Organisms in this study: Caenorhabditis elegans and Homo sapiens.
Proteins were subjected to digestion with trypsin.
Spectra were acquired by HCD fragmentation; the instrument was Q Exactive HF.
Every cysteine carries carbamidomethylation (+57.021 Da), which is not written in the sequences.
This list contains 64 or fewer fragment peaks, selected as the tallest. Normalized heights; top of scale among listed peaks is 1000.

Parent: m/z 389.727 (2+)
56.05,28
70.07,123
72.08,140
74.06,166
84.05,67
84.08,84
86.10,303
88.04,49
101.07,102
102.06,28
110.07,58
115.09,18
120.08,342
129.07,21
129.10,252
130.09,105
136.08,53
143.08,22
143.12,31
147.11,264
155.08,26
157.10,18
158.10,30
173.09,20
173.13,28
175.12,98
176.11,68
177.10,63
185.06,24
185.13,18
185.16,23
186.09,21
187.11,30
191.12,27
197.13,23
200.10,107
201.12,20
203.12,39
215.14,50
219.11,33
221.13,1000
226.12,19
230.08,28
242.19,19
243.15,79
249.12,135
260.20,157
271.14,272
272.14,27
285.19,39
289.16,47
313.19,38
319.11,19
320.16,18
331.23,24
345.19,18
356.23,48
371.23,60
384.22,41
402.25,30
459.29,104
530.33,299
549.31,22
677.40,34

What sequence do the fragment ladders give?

For precursor m/z 389.727 and charge 2+: neutral mass 777.439 Da.

We read the y series from the C-terminus, starting from water plus a proton (19.018):
y1 147.11: +128.09 = K
y2 260.20: +113.09 = L/I
y3 331.23: +71.03 = A
y? 459.29: +128.06 = a gap, perhaps Q, or A + G
y? 530.33: +71.04 = A
y? 677.40: +147.07 = F
Mass difference, last y ion to MH+: 101.05 = T

Series: b; read from: N-terminus; start: a proton (1.007):
b2 249.12: +248.11 = a gap, perhaps F + T
b3 320.16: +71.04 = A

Combined: TFA{128.06}ALK. These steps give only the mass of each gap. Leu and Ile weigh the same, so both are written L.

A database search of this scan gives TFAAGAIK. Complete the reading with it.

AG weighs 128.059, for the gap of 128.06.
The peptide's calculated mass is 777.438 Da.

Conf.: firm
Interpreted peaks: a1 at 74.06, imm(K-NH3) at 84.08, imm(L/I) at 86.10, int AG-CO at 101.07, int AA-CO at 115.09, imm(F) at 120.08, int AG at 129.07, y1-H2O at 129.10, y1-NH3 at 130.09, int AA at 143.08, y1 at 147.11, int AI at 185.13, int FA-CO at 191.12, int AAG at 200.10, int FA at 219.11, a2 at 221.13, y2-H2O at 242.19, b2 at 249.12, y2 at 260.20, int AAGA at 271.14, int AGAI at 313.19, b3 at 320.16, y3 at 331.23, y4-NH3 at 371.23, y5 at 459.29, y6 at 530.33, y7 at 677.40